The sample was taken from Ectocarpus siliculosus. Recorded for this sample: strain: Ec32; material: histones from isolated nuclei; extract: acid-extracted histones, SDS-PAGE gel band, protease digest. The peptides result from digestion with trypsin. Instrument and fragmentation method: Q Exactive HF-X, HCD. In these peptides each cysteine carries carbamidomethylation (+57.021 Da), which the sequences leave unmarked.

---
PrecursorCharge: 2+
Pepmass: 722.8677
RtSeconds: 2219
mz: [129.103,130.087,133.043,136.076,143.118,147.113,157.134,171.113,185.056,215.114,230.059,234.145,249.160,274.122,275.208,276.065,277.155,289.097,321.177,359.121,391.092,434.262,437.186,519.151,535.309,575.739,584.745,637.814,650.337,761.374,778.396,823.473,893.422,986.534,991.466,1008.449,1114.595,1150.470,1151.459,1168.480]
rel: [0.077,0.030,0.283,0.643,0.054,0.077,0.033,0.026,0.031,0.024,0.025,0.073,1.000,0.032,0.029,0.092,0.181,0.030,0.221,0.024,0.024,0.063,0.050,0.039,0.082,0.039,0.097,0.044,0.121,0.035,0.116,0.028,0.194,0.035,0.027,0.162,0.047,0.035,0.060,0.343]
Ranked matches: {"GLCGAYNSYAIKK": "99%"}
Modified residues: only the fixed ones
Explained intensity: 30%
Bonds covered: 6 of 12
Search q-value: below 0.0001
Neutral mass: 1443.721 Da
Residues whose order the peaks leave open: G1-L2, G4-A5, N7-I11
Annotation: 129.10 is y1-H2O, 130.09 is y1-NH3, 133.04 is imm. C(cam), 136.08 is imm. Y, 143.12 is a2, 147.11 is y1, 171.11 is b2, 275.21 is y2, 289.10 is CGA internal, 637.81 is y11(2+), 823.47 is y7, 986.53 is y8, 1114.60 is y10